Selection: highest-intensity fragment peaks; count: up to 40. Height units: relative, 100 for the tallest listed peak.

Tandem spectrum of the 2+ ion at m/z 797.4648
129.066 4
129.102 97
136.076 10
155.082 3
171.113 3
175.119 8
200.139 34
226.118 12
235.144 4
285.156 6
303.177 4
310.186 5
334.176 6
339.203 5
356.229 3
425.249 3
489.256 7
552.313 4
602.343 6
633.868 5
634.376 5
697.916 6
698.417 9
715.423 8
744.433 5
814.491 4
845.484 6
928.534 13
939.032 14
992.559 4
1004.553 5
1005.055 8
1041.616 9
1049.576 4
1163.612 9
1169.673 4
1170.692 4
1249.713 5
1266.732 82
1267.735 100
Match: GAAKPQLNVLLWQR (firm, 99%)
Molecular formula: C73H120N22O18
Precursor error: -0.0 ppm
Precursor neutral mass: 1592.915 Da
Ions assigned: 1267.74 (y10 13C); 1266.73 (y10); 928.53 (y7); 1041.62 (y8); 698.42 (y11²⁺ 13C); 175.12 (y1); 715.42 (y5); 489.26 (y3); 697.92 (y11²⁺); 602.34 (y4); 310.19 (b4-H2O); 634.38 (y10²⁺ 13C); 339.20 (internal PQL); 1249.71 (y10-NH3); 633.87 (y10²⁺); 1170.69 (y9 13C); 129.07 (b2); 814.49 (y6); 1169.67 (y9); 303.18 (y2); 552.31 (internal PQLNV); 425.25 (b5)

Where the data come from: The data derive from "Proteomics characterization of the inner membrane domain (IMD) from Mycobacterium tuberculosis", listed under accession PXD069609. The sample derives from Mycobacterium tuberculosis TBR27. The sample: material: inner membrane domain fraction; medium: Middlebrook 7H9 with OADC. Digestion: trypsin. These spectra were measured on Q Exactive.